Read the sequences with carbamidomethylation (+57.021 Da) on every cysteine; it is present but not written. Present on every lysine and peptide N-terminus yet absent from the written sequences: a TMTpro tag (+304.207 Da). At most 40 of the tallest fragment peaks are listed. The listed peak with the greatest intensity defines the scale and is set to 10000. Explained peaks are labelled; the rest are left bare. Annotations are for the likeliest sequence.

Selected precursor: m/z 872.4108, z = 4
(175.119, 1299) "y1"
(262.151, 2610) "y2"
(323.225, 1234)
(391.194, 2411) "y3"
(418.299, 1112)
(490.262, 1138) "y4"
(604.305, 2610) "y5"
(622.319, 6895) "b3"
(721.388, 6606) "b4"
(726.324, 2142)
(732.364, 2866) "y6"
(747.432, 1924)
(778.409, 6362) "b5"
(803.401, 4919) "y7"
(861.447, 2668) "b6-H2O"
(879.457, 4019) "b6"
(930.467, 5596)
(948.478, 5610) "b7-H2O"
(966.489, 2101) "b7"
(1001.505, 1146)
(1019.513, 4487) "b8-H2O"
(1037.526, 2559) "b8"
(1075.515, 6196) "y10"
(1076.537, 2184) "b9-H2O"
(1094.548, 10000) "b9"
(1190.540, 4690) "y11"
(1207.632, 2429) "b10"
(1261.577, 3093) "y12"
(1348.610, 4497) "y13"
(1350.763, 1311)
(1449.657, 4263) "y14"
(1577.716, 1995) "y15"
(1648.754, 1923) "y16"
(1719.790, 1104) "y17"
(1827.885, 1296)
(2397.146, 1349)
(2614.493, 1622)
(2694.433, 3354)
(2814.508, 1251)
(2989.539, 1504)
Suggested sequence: MADVGTSAGISETDGAAAQTSADGSQAQNVESR
Match confidence: 99%
Modified residues: only the fixed ones
Theoretical neutral mass: 3485.6137 Da
Precursor mass error: +0.1 ppm
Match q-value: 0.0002
Source protein: Melanoma-associated antigen D1 (Maged1, Q9ES73)
Residues: 206-238
Neutral mass: 3485.614 Da
Residues whose order the peaks leave open: M1-D3, S11-A16, G24-Q26

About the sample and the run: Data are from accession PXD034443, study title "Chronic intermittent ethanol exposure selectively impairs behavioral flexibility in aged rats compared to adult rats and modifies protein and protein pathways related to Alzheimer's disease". Taxonomy: Rattus norvegicus. Sample conditions: material: hippocampus; time: young adult (8 weeks old at start); tmt mix: ethanol gavage and water gavage rats; fraction: 10. Protein cleavage by trypsin. Data were collected on Q Exactive HF.